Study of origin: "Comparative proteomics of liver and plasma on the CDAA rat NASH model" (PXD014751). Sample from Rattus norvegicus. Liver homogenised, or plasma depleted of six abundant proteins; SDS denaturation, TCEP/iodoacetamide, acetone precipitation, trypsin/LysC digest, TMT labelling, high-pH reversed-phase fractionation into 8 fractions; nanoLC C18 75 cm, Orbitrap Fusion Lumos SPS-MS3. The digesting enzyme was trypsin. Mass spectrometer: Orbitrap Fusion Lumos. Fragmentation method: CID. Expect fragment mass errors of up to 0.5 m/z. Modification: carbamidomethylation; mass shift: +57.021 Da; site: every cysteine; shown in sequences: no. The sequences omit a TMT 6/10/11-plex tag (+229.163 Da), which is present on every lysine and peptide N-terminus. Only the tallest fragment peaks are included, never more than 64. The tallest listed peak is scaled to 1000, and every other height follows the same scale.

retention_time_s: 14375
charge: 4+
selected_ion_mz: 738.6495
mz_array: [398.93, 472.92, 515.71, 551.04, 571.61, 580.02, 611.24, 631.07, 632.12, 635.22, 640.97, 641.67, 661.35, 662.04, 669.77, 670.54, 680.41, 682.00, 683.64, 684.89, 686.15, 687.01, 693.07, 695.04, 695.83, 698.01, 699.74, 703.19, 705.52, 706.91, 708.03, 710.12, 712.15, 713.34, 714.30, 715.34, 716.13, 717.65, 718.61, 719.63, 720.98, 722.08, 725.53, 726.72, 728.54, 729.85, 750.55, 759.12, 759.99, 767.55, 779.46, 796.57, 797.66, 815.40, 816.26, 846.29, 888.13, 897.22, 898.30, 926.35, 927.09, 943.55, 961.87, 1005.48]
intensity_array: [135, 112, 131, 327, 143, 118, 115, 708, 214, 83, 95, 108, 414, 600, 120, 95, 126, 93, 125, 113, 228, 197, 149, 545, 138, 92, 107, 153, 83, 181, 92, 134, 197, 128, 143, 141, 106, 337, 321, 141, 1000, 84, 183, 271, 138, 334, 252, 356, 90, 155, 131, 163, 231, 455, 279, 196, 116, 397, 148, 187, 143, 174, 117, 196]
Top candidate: GLVLIAFSQYLQQCPFDEHVK selected as M+1
Conf.: about even, 55%
Competing matches: GLVLIAFSQYLQ(+0.98)QCPFDEHVK (less likely, 10%); GLVLIAFSQYLQQ(+0.98)CPFDEHVK (less likely, 10%); GLVLIAFSQ(+0.98)YLQQCPFDEHVK (less likely, 10%)
Taxon: Bos taurus
Annotated peaks under the best match: 631.07: y8++, 695.04: y9++, 815.40: y11++, 661.35: b10++, 897.22: y12++, 759.12: y10++, 551.04: y7++, 846.29: b13++, 725.53: b5, 943.55: b7, 796.57: b6